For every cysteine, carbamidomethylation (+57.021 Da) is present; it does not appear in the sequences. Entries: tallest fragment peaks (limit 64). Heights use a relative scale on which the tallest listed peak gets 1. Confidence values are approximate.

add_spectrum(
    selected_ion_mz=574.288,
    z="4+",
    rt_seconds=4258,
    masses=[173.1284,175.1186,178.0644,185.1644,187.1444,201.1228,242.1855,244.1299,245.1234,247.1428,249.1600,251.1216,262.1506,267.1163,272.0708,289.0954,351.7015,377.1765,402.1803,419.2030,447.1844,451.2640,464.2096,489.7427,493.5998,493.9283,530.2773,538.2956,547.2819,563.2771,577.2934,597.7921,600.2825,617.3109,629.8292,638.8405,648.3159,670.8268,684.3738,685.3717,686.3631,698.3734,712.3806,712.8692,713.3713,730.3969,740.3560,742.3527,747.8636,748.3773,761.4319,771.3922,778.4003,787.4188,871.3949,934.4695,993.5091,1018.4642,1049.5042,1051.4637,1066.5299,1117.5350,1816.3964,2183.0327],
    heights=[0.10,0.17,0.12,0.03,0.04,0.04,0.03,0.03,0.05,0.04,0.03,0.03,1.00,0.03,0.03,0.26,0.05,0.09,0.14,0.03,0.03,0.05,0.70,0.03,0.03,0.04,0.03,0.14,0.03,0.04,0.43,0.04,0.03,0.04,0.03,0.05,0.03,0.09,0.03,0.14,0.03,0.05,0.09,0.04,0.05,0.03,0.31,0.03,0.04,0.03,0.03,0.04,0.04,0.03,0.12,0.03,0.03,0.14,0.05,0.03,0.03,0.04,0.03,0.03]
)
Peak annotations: 175.1186 (y(1) +R); 262.1506 (y(2) +S); 377.1765 (y(3) +D); 464.2096 (y(4) +S); 577.2934 (y(5) +L); 740.3560 (y(6) +Y); 871.3949 (y(7) +M); 1018.4642 (y(8) +F); 1117.5350 (y(9) +V); 289.0954 (b(2) +CQ); 402.1803 (b(3) +L); 530.2773 (b(4) +K); 617.3109 (b(5) +S); 730.3969 (b(6) +L); 787.4188 (b(7) +G); 934.4695 (b(8) +F); 1049.5042 (b(9) +D); 638.8405 (b(11) 2+ +KV); 712.3806 (b(12) 2+ +F); 245.1234 (y(2)-NH3); 447.1844 (y(4)-NH3); 272.0708 (b(2)-NH3); 600.2825 (b(5)-NH3); 713.3713 (b(6)-NH3); 629.8292 (b(11)-H2O 2+); 173.1284 (internal SL-CO); 201.1228 (internal SL); 242.1855 (internal LK); 244.1299 (internal DK); 247.1428 (internal VF)
Assignment: CQLKSLGFDKVFMYLSDSR [0.99]
Calculated mass: 2293.1235 Da; Explained intensity: 73%; Species: Homo sapiens; Measured neutral mass: 2293.123 Da

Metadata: The analysed material came from Homo sapiens. Conditions of this sample: material: urine; method: MStern blot, Q Exactive, 75 min gradient, DDA. Peptides were produced with trypsin as the protease. Fragmentation type: HCD.